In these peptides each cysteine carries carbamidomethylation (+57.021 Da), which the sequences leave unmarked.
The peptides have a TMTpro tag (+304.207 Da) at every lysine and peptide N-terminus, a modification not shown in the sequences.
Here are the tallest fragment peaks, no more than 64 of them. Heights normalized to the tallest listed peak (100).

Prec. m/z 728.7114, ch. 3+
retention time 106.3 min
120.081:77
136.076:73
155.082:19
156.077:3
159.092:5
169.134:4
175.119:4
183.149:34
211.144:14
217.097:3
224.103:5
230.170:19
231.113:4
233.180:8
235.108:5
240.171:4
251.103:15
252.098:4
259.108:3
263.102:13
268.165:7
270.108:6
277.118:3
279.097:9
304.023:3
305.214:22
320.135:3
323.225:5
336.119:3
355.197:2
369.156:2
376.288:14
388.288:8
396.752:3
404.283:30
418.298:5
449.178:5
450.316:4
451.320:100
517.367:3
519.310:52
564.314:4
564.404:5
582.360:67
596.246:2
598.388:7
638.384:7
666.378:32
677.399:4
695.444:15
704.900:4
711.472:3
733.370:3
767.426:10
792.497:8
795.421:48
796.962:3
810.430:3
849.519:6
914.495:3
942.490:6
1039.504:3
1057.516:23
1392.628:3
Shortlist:
  VDFEFDYDGPLMK [secure]
Modified residues: only the fixed ones
Molecular formula: C89[13C]14H152N16[15N]4O29S
Precursor mass error: +0.8 ppm
Intensity explained: 84%
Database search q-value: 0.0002
Neutral mass: 2183.112 Da
Order not shown by the fragments: Y7-D8
Fragment assignments: {"120.081": "imm. F", "136.076": "imm. Y", "155.082": "internal-GP", "183.149": "internal-PL-CO", "211.144": "internal-PL", "235.108": "internal-DF-CO", "251.103": "internal-DY-CO", "259.108": "internal-FE-H2O", "263.102": "internal-DF", "268.165": "internal-GPL", "270.108": "internal-DGP", "277.118": "internal-FE", "279.097": "internal-DY", "305.214": "whole tag", "336.119": "internal-YDG", "376.288": "a1", "396.752": "y4++", "404.283": "b1", "451.320": "y1", "519.310": "b2", "564.314": "y7++", "582.360": "y2", "638.384": "a3", "666.378": "b3", "695.444": "y3", "767.426": "a4", "792.497": "y4", "795.421": "b4", "849.519": "y5", "914.495": "a5", "942.490": "b5", "1039.504": "b6-H2O", "1057.516": "b6", "1392.628": "b9"}

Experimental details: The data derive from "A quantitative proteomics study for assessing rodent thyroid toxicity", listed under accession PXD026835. The sample was prepared from Rattus norvegicus. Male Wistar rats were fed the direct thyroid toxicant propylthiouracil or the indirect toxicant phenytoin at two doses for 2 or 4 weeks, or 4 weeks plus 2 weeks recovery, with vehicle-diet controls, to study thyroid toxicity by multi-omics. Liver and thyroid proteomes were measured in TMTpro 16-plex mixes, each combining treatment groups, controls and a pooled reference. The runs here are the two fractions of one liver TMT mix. The proteins had been digested by trypsin. The fragmentation method was HCD, and the measurements were made on Q Exactive HF.